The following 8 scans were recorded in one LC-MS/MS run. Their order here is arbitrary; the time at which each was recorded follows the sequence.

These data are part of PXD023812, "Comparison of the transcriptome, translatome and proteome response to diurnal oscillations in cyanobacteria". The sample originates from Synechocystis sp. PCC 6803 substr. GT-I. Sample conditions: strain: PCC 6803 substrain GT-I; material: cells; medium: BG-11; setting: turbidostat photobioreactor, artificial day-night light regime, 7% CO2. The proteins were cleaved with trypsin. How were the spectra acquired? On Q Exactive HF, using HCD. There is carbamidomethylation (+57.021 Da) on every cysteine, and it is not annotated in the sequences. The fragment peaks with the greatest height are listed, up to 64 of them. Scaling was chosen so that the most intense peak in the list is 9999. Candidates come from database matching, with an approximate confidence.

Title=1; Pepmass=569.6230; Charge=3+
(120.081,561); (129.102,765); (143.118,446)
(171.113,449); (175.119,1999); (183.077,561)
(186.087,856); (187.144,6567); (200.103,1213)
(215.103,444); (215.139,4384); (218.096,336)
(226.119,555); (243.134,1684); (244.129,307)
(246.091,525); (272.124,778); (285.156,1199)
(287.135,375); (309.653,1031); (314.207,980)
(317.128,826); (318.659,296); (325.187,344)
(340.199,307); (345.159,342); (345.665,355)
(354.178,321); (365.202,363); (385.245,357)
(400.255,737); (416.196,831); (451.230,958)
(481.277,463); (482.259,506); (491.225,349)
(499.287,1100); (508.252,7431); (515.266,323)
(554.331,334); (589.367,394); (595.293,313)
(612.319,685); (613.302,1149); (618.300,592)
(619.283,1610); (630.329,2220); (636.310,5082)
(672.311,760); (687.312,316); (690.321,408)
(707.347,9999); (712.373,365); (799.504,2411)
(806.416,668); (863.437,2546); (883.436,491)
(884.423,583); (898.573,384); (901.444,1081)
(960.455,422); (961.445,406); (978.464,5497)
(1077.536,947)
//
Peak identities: 707.347 = y6, 508.252 = y4, 187.144 = a2, 978.464 = y9, 636.310 = y5, 215.139 = b2, 863.437 = y8, 630.329 = b6, 175.119 = y1, 619.283 = y5-NH3, 200.103 = int AQ, 285.156 = int VAN, 613.302 = b6-NH3, 499.287 = b5, 901.444 = b9, 309.653 = y5-H2O++, 314.207 = b3, 451.230 = y3, 1077.536 = y10, 186.087 = int AN, 416.196 = int VANM, 317.128 = int ANM, 272.124 = int VDG, 612.319 = b6-H2O, 806.416 = y7, 618.300 = y5-H2O, 884.423 = b9-NH3, 120.081 = F immonium, 226.119 = y3++, 246.091 = int NM, 482.259 = b5-NH3, 883.436 = b9-H2O, 481.277 = b5-H2O, 171.113 = int VA, 143.118 = int VA-CO, 215.103 = int VD, 960.455 = y9-H2O, 690.321 = y6-NH3, 961.445 = y9-NH3, 287.135 = y2-NH3, 712.373 = b7-NH3, 385.245 = b4, 345.665 = y6-NH3++, 491.225 = y4-NH3, 345.159 = int NMV, 218.096 = int NM-CO, 354.178 = y6++, 318.659 = y5++
Best hit: TLVANMVDGVAQGFER
Confidence in the match: very strong
RT (min): 54.6

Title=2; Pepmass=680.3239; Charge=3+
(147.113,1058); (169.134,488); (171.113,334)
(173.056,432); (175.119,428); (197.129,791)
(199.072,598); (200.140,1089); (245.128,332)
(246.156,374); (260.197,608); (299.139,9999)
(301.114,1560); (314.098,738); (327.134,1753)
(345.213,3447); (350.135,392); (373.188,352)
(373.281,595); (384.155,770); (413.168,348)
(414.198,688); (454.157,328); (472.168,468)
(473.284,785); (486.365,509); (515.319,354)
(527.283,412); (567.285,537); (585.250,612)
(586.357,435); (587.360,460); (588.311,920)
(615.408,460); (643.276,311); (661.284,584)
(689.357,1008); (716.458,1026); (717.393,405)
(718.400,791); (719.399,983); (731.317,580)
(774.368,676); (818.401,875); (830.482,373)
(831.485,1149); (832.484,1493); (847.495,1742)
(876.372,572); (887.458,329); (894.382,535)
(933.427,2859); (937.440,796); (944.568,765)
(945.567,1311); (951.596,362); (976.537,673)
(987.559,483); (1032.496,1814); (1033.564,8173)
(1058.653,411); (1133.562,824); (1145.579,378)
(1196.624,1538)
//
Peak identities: 933.427 = y8, 1032.496 = y9, 689.357 = y6, 588.311 = y5, 818.401 = y7, 473.284 = y4, 585.250 = b6-H2O, 199.072 = b2-H2O, 731.317 = b7, 876.372 = b8-H2O, 894.382 = b8, 472.168 = b5-H2O, 175.119 = y1, 1145.579 = y10, 246.156 = y2
Best hit: ESASDIQYLVDETDQVAR
Confidence in the match: very strong
Probably co-isolated: YYGEMTELLLK [z=2] - 147.113 = y1, 260.197 = y2, 327.134 = b2, 373.281 = y3, 384.155 = b3, 486.365 = y4, 615.408 = y5, 716.458 = y6, 847.495 = y7, 976.537 = y8, 1033.564 = y9, 1196.624 = y10
RT (min): 52.8

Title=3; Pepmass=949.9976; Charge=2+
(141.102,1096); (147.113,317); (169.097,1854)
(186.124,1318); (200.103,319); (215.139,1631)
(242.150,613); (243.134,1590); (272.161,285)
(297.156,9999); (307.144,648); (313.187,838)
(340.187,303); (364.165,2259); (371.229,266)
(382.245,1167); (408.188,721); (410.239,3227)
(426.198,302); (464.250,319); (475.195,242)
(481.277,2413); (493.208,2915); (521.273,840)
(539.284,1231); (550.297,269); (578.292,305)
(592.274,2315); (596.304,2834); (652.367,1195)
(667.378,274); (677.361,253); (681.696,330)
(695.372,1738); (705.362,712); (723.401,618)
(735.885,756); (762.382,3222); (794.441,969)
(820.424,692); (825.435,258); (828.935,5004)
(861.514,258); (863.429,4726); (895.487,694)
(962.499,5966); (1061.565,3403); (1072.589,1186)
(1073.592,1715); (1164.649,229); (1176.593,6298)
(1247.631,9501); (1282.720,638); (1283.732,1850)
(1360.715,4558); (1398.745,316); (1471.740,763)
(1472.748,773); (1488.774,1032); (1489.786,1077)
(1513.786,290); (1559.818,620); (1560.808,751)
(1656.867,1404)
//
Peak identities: 297.156 = int PAQ, 1247.631 = y12, 1176.593 = y11, 962.499 = y9, 828.935 = y16++, 863.429 = y8, 1360.715 = y13, 1061.565 = y10, 410.239 = int PAQL, 762.382 = y7, 493.208 = y4, 596.304 = int PAQLAD, 481.277 = int PAQLA, 592.274 = y5, 364.165 = y3, 169.097 = int PA, 215.139 = a2, 243.134 = b2, 1656.867 = y16, 539.284 = b5, 652.367 = b6, 141.102 = int PA-CO, 1489.786 = y14 M+1, 1488.774 = y14, 521.273 = b5-H2O, 313.187 = int AQL, 1472.748 = y14-NH3 M+1, 1471.740 = y14-NH3, 735.885 = y14-H2O++, 1560.808 = y15 M+1, 705.362 = y6, 820.424 = b8-H2O, 307.144 = y2, 1559.818 = y15, 723.401 = b7, 242.150 = int QL, 200.103 = int AQ, 147.113 = y1, 340.187 = b3, 426.198 = int EPAQ, 272.161 = int TGI, 371.229 = int VTGI, 475.195 = y4-H2O
Best hit: LEPAQLADVVTGIVEGCK
Confidence in the match: very strong
RT (min): 66.8

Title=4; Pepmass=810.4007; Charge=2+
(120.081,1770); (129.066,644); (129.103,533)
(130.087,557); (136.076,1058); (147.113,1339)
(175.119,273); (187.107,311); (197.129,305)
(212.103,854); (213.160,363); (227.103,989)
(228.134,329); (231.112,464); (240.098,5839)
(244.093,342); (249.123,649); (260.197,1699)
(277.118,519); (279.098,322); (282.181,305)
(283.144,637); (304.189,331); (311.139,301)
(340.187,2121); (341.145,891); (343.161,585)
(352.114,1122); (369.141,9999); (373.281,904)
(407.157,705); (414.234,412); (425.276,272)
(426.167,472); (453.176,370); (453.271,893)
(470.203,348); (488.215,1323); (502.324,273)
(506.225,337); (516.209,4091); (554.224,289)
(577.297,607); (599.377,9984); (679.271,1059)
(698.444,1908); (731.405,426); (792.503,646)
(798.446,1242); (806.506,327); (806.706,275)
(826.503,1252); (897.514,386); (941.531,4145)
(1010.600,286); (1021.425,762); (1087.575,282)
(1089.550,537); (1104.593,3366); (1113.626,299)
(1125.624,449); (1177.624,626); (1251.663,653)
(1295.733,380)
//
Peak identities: 369.141 = b3, 599.377 = y5, 240.098 = b2, 941.531 = y8, 516.209 = b4, 1104.593 = y9, 340.187 = int PEI, 698.444 = y6, 120.081 = F immonium, 260.197 = y2, 147.113 = y1, 488.215 = a4, 826.503 = y7, 352.114 = b3-NH3, 679.271 = b5, 136.076 = Y immonium, 227.103 = int PE, 373.281 = y3, 453.271 = int PEIL, 341.145 = a3, 212.103 = a2, 1021.425 = b8, 407.157 = int YDQ, 1251.663 = y10, 249.123 = int EF-CO, 283.144 = int FY-CO, 343.161 = int DQV, 130.087 = y1-NH3, 129.103 = y1-H2O, 277.118 = int EF, 426.167 = int FYD, 244.093 = int DQ, 506.225 = int YDQV, 228.134 = int QV, 279.098 = int YD, 197.129 = int VP, 311.139 = int FY, 554.224 = int FYDQ, 1087.575 = y9-NH3, 502.324 = y4
Best hit: (-17.03)-QQEFYDQVPEILK
Confidence in the match: very strong
RT (min): 63.5

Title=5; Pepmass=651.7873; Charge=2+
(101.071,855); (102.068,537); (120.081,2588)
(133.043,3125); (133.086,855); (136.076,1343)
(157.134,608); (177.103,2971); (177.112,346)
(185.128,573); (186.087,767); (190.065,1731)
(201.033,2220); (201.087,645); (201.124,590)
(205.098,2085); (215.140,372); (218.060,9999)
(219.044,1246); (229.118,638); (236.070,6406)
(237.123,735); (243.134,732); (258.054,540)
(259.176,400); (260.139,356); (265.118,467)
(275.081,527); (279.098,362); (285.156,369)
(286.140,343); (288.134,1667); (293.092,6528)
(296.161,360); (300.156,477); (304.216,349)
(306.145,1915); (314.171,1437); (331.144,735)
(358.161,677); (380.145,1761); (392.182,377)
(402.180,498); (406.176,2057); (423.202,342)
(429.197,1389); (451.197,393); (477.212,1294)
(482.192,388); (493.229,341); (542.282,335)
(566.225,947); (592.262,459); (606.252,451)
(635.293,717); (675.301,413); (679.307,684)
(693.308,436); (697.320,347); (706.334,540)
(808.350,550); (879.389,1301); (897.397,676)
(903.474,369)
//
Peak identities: 218.060 = y2-H2O, 293.092 = y3, 236.070 = y2, 133.043 = C(cam) immonium, 177.103 = a2, 120.081 = F immonium, 205.098 = b2, 406.176 = y4, 306.145 = b3, 380.145 = int TYD, 288.134 = b3-H2O, 314.171 = int LEA, 429.197 = int DLEA, 136.076 = Y immonium, 879.389 = b8-H2O, 477.212 = y5, 566.225 = b5-H2O, 237.123 = int TY-CO, 331.144 = int IGC, 243.134 = int LE, 679.307 = b6-H2O, 358.161 = int DLE, 897.397 = b8, 201.087 = int EA, 229.118 = int DL, 157.134 = int AI-CO, 201.124 = int DL-CO, 185.128 = int AI, 808.350 = b7-H2O, 275.081 = y3-H2O, 402.180 = int AIGC, 265.118 = int TY, 606.252 = y6, 451.197 = b4-H2O, 392.182 = int YDL, 215.140 = int LE-CO, 279.098 = int YD, 296.161 = int LEA-H2O, 697.320 = b6, 493.229 = int TYDL
Best hit: GFTYDLEAIGCG
Confidence in the match: very strong
RT (min): 57.3

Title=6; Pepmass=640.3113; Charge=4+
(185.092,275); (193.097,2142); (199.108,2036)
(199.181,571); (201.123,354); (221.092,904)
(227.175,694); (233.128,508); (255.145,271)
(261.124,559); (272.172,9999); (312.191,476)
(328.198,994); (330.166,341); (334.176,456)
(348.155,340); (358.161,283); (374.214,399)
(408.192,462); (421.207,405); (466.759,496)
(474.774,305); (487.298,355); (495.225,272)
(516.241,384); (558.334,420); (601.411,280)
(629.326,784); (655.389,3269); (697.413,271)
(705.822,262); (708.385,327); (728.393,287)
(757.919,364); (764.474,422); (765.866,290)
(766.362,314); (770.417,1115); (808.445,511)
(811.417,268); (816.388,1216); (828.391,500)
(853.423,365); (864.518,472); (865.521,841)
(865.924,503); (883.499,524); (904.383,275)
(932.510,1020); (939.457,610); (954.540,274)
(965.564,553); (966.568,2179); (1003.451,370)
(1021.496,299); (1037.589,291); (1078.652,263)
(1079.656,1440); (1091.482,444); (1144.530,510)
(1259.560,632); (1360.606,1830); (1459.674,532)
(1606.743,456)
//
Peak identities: 272.172 = y2, 193.097 = a2, 816.388 = y14++, 221.092 = b2, 629.326 = y5, 939.457 = y16++, 865.924 = y15++, 828.391 = b7, 408.192 = int PYF, 334.176 = b3, 421.207 = b4, 516.241 = y4, 348.155 = int SPY, 766.362 = y13++ M+1, 765.866 = y13++, 728.393 = y6, 358.161 = int LED, 495.225 = int SPYF, 255.145 = y2-NH3
Best hit: GYISPYFVTDAERMEAVLEDPR
Confidence in the match: very strong
RT (min): 60.3

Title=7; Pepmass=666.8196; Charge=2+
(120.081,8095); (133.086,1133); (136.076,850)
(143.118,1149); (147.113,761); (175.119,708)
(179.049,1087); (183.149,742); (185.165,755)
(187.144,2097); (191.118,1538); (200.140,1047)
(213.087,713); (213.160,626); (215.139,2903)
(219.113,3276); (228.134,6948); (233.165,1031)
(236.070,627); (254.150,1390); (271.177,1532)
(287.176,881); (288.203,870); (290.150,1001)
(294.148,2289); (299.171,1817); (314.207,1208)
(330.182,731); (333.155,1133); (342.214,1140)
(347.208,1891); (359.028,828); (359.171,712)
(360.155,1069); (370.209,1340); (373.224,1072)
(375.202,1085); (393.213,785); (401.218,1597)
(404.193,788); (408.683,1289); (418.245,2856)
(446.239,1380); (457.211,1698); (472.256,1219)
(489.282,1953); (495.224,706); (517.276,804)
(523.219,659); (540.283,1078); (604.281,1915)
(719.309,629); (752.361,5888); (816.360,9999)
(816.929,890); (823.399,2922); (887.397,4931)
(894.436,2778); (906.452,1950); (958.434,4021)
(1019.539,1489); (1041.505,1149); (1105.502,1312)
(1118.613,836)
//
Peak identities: 816.360 = y6, 120.081 = F immonium, 228.134 = b3, 752.361 = y6-CH4SO, 887.397 = y7, 958.434 = y8, 219.113 = int FA, 823.399 = y7-CH4SO, 418.245 = a5, 894.436 = y8-CH4SO, 294.148 = y2, 489.282 = a6, 604.281 = y4, 347.208 = a4, 457.211 = y3, 191.118 = int FA-CO, 446.239 = b5, 1105.502 = y9, 408.683 = y6++, 1041.505 = y9-CH4SO, 375.202 = b4, 540.283 = y4-CH4SO, 360.155 = int PDF, 200.140 = a3, 290.150 = int FAA, 136.076 = Y immonium, 517.276 = b6, 393.213 = y3-CH4SO, 147.113 = y1, 213.087 = int PD, 523.219 = int PDFY, 719.309 = y5
Best hit: GGLFAAPDFYM(+15.99)K
Confidence in the match: very strong
RT (min): 50.2

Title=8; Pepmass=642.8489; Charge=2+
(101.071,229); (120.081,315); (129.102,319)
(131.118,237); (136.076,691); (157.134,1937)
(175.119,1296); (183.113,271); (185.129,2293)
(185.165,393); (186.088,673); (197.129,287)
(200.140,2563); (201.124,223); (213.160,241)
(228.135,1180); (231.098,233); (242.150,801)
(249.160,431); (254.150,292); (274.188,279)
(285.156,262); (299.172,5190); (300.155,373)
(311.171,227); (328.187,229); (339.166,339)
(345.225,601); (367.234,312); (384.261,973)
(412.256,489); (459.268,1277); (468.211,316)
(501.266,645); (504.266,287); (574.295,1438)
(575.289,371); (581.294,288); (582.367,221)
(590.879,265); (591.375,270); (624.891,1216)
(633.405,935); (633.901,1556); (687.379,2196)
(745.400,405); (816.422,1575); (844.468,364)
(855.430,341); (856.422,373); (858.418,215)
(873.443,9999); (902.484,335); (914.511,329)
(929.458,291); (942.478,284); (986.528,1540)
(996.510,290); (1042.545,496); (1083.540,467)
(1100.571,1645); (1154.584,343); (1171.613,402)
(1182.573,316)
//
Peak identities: 873.443 = y8, 299.172 = b3, 200.140 = int NL-CO, 185.129 = b2, 687.379 = y6, 157.134 = a2, 1100.571 = y10, 816.422 = y7, 986.528 = y9, 574.295 = y5, 175.119 = y1, 459.268 = y4, 228.135 = int NL, 384.261 = a4, 186.088 = int AN, 345.225 = y3, 412.256 = b4, 1083.540 = y10-NH3, 1171.613 = y11, 300.155 = int LGE, 856.422 = y8-NH3, 1154.584 = y11-NH3, 855.430 = y8-H2O, 581.294 = b6-NH3, 274.188 = y2, 285.156 = int NLG
Best hit: LANLGELDNAVR
Confidence in the match: very strong
RT (min): 41.1